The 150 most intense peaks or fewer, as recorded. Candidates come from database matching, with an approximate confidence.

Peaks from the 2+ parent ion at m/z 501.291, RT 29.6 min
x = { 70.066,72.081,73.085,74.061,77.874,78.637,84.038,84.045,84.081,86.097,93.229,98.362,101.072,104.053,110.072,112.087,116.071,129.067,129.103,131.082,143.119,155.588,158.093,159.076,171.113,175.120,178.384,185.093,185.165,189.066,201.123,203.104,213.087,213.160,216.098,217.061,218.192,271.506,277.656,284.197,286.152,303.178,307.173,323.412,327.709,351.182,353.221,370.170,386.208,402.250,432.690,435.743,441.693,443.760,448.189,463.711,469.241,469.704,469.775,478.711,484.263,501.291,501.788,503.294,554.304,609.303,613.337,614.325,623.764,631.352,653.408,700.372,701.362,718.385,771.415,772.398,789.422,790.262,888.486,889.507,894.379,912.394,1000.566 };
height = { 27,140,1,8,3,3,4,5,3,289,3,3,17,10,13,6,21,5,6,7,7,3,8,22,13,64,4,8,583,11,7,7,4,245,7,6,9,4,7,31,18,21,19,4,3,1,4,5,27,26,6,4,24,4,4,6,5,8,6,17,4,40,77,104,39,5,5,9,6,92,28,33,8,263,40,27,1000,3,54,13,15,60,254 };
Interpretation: LVASQTVQR (confidence 99%)
Formula: C42H76N14O14
Monoisotopic mass: 1000.5665 Da
Matched intensity: 81%
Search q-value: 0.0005
Organism: Homo sapiens
Observed mass: 1000.567 Da
Stretches of unproven order: none
Identified fragments: V immonium at 72.081; V immonium isotope at 73.085; T immonium at 74.061; Q-NH3 immonium at 84.045; L/I immonium at 86.097; Q immonium at 101.072; R-NH3 immonium at 112.087; int(AS-CO) at 131.082; int(VA-CO) at 143.119; y1-NH3 at 158.093; int(AS) at 159.076; int(VA) at 171.113; y1 at 175.120; a2 at 185.165; int(TV) at 201.123; b2 at 213.160; int(SQ) at 216.098; b3 at 284.197; y2-NH3 at 286.152; y2 at 303.178; y5-H2O 2+ at 307.173; y6-NH3 2+ at 351.182; b4-H2O at 353.221; y7-H2O 2+ at 386.208; y3 at 402.250; y8-H2O 2+ at 435.743; parent 2+ at 501.291; y4 at 503.294; y5-H2O at 613.337; y5-NH3 at 614.325; y5 at 631.352; y6-H2O at 700.372; y6-NH3 at 701.362; y6 at 718.385; y7-H2O at 771.415; y7-NH3 at 772.398; y7 at 789.422; y8 at 888.486

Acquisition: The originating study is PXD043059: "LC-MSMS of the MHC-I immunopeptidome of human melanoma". Organism of origin: Homo sapiens. Sample conditions: extract: MHC class I immunoprecipitated peptides. Which protease was used? None; the peptides were measured undigested. Spectra from orbitrap.